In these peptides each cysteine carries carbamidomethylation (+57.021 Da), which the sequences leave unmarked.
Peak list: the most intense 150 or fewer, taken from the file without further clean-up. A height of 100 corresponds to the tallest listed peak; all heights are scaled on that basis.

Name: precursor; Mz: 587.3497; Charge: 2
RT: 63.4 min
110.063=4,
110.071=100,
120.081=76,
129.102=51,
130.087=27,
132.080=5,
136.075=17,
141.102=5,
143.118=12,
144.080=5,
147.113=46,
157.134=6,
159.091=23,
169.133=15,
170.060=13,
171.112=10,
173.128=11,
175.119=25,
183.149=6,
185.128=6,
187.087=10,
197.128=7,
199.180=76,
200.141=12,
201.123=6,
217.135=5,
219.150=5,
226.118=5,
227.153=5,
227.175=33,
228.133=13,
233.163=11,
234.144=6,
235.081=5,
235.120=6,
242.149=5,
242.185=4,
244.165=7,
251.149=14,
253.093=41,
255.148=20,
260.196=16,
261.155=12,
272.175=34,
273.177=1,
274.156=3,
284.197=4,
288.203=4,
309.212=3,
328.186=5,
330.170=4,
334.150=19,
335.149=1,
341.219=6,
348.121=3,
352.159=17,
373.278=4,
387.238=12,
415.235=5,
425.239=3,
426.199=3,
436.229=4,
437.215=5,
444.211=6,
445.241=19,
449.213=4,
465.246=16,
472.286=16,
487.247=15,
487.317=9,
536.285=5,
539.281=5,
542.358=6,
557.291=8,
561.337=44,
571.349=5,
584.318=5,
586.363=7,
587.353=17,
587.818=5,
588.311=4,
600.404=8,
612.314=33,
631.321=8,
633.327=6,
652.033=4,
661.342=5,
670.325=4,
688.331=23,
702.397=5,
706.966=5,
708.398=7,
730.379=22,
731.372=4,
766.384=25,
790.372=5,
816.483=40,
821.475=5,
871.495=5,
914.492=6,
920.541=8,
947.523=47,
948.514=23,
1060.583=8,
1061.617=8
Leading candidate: ILMSELNLIK
Certainty: 99%
Chemical formula: C53H96N12O15S | Error: +0.8 ppm | Intensity explained: 28% | Cleavages seen: 9 of 9 | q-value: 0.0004 | Source protein: 28S ribosomal protein S27, mitochondrial (LOC726673, A0A7M7GMS5) | Precursor neutral mass: 1172.685 Da | Order not fixed by the main ion series: none
Ions assigned: 129.102: y1-18; 130.087: y1-17; 147.113: y1; 199.180: a2; 227.175: b2; 242.185: y2-18; 260.196: y2; 341.219: internal LNL; 348.121: internal MSE; 373.278: y3; 445.241: b4; 487.317: y4; 600.404: y5; 816.483: y7; 914.492: b8; 947.523: y8; 1060.583: y9
Further peaks fit a co-eluting peptide: HDVLFPGFIK [z=2] - 253.093: b2; 352.159: b3; 465.246: b4; 561.337: y5; 612.314: b5; 766.384: b7

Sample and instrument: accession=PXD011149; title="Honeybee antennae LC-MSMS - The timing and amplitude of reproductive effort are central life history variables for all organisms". The biological material was derived from Apis mellifera. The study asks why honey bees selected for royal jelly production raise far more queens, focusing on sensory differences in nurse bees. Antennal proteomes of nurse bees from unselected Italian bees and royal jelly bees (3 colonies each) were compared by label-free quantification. Protein digestion was performed with trypsin. The peptides were measured on Q Exactive.